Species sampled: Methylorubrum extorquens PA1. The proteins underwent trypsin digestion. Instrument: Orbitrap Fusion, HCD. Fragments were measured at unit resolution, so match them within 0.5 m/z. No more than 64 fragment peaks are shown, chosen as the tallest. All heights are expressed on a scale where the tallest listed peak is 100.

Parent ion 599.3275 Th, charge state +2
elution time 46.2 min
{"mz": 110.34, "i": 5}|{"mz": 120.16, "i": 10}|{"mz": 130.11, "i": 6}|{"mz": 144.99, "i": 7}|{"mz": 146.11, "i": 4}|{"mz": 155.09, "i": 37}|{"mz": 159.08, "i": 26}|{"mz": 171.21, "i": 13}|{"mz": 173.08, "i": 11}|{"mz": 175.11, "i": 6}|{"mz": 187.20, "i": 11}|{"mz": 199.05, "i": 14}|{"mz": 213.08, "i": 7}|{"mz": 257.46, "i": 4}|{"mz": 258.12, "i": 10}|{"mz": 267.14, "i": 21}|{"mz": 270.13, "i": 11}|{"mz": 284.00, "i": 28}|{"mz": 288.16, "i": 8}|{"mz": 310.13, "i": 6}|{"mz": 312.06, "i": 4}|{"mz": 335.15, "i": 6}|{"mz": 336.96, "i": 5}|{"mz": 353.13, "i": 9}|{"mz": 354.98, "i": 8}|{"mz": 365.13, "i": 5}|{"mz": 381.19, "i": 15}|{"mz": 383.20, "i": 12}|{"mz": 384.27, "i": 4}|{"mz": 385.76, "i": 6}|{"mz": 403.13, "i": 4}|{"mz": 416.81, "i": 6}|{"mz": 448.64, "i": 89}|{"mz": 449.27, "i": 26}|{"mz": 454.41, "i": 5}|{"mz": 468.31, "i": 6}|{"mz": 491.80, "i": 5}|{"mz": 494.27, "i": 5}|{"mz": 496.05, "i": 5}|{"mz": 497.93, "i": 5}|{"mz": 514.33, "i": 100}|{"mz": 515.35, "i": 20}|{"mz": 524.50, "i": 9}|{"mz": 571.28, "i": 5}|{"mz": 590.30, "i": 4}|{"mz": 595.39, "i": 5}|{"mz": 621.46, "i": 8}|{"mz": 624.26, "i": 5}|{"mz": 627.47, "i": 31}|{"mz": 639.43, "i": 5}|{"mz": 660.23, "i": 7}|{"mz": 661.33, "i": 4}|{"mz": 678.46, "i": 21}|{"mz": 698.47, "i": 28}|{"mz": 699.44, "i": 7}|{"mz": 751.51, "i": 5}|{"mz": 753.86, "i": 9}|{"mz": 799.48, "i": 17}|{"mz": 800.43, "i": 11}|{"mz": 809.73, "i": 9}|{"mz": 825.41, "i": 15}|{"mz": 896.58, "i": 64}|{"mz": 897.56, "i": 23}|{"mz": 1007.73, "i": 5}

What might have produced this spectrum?
ATEPTALPLER - confident

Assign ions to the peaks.
b2-H2O 155.09, b2 173.08, y1 175.11, b4-H2O 381.19, y8++ 448.64, y4 514.33, y4 iso1 515.35, b6 571.28, y5 627.47, y6 698.47, y6 iso1 699.44, y7 799.48, y8 896.58, y8 iso1 897.56, y9-H2O 1007.73

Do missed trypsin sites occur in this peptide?
None present.